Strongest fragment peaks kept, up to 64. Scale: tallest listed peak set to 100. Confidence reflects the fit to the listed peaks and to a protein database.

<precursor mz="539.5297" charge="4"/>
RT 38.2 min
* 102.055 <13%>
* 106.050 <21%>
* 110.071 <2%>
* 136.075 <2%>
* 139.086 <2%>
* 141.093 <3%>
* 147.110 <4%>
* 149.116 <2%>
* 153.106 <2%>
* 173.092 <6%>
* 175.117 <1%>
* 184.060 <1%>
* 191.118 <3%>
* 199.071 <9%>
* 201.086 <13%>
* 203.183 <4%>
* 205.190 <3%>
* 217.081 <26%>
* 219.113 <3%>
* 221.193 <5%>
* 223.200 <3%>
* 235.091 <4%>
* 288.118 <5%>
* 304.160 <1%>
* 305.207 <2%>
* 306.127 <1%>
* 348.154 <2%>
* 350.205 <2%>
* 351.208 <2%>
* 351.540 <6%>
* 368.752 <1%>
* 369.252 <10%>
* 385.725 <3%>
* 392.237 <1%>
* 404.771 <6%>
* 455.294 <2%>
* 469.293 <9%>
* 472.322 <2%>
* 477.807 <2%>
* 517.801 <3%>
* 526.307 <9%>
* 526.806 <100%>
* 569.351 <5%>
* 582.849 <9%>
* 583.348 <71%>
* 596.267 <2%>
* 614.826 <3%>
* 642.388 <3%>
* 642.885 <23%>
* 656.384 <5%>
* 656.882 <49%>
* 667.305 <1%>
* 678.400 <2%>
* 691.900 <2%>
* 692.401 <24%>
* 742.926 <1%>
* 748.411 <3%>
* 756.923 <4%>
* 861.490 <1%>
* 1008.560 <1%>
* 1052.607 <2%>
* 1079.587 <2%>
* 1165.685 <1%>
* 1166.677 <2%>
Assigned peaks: 175.117 y1, 304.160 y2, 596.267 y4, 667.305 y5, 350.205 b3^2+, 385.725 b4^2+, 614.826 b8^2+, 102.055 imm E, 110.071 imm H, 136.075 imm Y
Peptide candidates:
- K(itraq8)HEAIETDIFAYEER 35%
- (itraq8)-KHEAIETDIFAYEER 30%
Same sequence; the site is what is uncertain.
Measured neutral mass: 2154.090 Da

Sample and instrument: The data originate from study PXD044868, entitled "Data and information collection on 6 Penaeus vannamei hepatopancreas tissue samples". Biological source: Penaeus vannamei. Recorded for this sample: material: hepatopancreas; treatment: white spot syndrome virus infection; time: 12 h post infection. The protein sample was treated with trypsin for digestion. Tandem mass spectra were obtained on Q Exactive HF.